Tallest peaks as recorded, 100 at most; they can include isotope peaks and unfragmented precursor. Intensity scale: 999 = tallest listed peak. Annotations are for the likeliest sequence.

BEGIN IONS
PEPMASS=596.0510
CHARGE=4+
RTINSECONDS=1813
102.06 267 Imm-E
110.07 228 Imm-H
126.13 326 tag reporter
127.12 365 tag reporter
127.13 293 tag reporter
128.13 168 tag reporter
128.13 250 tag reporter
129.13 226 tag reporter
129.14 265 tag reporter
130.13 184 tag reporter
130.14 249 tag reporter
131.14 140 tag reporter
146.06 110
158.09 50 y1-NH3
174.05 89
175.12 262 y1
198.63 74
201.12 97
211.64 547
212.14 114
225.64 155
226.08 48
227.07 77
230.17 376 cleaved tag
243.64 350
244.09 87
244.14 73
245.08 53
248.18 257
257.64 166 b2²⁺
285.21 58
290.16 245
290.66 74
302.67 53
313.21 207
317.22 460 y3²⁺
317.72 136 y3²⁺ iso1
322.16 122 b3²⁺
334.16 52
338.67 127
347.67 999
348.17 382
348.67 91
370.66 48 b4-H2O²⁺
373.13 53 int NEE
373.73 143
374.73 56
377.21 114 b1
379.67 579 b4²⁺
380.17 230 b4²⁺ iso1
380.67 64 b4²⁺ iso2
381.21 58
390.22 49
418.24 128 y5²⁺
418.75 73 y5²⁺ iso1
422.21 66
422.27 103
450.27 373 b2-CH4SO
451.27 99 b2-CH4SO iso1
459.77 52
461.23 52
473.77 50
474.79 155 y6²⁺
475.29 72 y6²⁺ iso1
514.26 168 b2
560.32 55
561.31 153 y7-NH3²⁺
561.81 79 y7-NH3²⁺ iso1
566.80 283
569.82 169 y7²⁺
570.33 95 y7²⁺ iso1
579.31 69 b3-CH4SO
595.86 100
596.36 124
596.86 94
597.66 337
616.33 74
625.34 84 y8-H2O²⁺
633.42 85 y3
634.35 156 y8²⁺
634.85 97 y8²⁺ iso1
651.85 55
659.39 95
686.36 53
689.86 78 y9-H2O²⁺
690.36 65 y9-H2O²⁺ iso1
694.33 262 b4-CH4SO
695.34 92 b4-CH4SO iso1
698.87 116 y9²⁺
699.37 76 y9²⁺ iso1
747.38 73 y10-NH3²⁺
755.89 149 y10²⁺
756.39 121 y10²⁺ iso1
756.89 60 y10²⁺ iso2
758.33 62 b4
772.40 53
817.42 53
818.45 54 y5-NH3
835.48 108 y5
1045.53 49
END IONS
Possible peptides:
#1 (+229.16)-M(+15.99)HEDINEEW(+3.99)ISDK(+229.16)TR (0.90)
Mods: a TMT 6/10/11-plex tag on the N-terminus, oxidation on M1, oxidation to kynurenine on W9 and a TMT 6/10/11-plex tag on K13; Formula: C95[13C]8H163N25[15N]2O35S; Theoretical neutral mass: 2380.1735 Da; Precursor error: +0.6 ppm; Explained intensity: 58%; Bond coverage: 12 of 14; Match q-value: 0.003; Protein match: NADH-ubiquinone oxidoreductase 75 kDa subunit, mitochondrial (Ndufs1, Q91VD9); Location: 277-291; Neutral mass: 2380.175 Da; Residues the ladder does not order: S11-D12, K13-T14

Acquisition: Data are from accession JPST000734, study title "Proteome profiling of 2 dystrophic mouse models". This one is from Mus musculus. The sample: strain: C57BL/6 background; material: tibialis anterior muscle; health: mixed: healthy and Duchenne muscular dystrophy models; multiplexed genotypes: wild type, mdx, mdx52 (3 mice each); fraction: IEF fraction 51. For digestion, trypsin was used. Acquisition: HCD on Q Exactive.